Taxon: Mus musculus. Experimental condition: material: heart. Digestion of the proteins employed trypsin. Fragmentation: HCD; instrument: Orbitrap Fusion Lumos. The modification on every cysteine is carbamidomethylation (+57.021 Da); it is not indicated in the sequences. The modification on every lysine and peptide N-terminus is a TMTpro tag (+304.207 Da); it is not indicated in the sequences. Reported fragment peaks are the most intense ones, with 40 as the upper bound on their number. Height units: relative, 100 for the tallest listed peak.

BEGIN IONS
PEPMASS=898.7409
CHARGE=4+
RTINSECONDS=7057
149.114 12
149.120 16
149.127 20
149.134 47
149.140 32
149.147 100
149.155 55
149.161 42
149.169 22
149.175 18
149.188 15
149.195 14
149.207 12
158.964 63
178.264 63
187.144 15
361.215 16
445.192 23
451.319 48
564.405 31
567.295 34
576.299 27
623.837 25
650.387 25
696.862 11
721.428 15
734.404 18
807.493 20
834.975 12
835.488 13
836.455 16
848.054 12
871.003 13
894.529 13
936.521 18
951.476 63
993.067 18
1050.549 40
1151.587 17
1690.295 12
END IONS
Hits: {"MTLADDVTLDDLIMAKDDLSGADIK": 0.99}
Mods: only the fixed ones
Elemental formula: C137[13C]21H266N30[15N]6O52S2
Error: +2.8 ppm
Explained intensity: 36%
Bonds covered: 14 of 24
Species: Mus musculus
Neutral mass: 3590.934 Da
Annotation: 445.192 int TLDD, 451.319 y1, 564.405 y2, 650.387 b3, 721.428 b4, 734.404 int AKDD, 807.493 y5, 835.488 y10^2+, 836.455 b5, 871.003 y11^2+, 894.529 y6, 936.521 y12^2+, 951.476 b6, 993.067 y13^2+, 1050.549 b7, 1151.587 b8